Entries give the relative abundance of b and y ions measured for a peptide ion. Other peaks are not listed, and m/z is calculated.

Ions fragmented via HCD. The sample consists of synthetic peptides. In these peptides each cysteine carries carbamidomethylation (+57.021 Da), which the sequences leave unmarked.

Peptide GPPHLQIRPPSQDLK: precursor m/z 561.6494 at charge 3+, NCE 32
147.113	164	y1
155.081	281	b2
252.134	31	b3
260.197	350	y2
375.224	18	y3
389.193	49	b4
392.714	8	y7++
450.264	21	b8++
470.764	6	y8++
498.791	4	b9++
502.277	58	b5
503.282	15	y4
527.306	19	y9++
590.833	12	b11++
591.336	71	y10++
630.336	28	b6
647.878	180	y11++
654.862	16	b12++
687.367	12	y6
712.376	346	b13++
716.407	351	y12++
743.420	18	b7
764.933	999	y13++
768.918	38	b14++
784.420	108	y7
899.521	28	b8
940.521	41	y8
1053.605	42	y9
1181.664	75	y10
1294.748	105	y11
1431.807	6	y12

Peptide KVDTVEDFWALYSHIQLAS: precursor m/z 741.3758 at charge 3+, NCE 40
106.050	999	y1
177.087	796	y2
228.171	209	b2
272.160	195	b5++
290.171	103	y3
343.198	373	b3
444.245	191	b4
543.314	424	b5
560.769	136	b9++
596.288	189	b10++
652.830	66	b11++
672.356	279	b6
777.877	65	b13++
787.383	876	b7
846.407	210	b14++
918.468	94	y8
934.452	982	b8
1120.531	170	b9
1191.568	389	b10
1304.652	142	b11

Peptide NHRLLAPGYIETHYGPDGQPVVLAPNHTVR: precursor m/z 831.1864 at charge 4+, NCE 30
175.119	117	y1
252.109	36	b2
317.693	34	b5++
353.211	80	b6++
362.198	182	y6++
375.235	45	y3
397.717	82	y7++
401.738	32	b7++
430.248	52	b8++
454.259	42	y8++
503.793	70	y9++
511.780	133	b9++
512.294	135	y4
521.294	35	b4
568.322	40	b10++
601.854	54	y11++
632.844	42	b11++
634.378	66	b5
664.662	78	b18+++
683.367	43	b12++
705.415	320	b6
707.348	170	b19+++
723.390	933	y6
739.699	42	b20+++
751.897	38	b13++
767.398	75	y21+++
794.427	527	y7
833.428	100	b14++
859.490	48	b8
861.939	116	b15++
907.511	580	y8
910.476	60	y17++
967.979	124	b17++
996.490	176	b18++
1006.579	412	y9
1022.553	68	b9
1060.519	999	b19++
1109.045	38	b20++
1135.637	54	b10
1158.580	137	b21++
1202.700	166	y11
1208.114	77	b22++
1264.656	84	b23++
1264.680	84	b11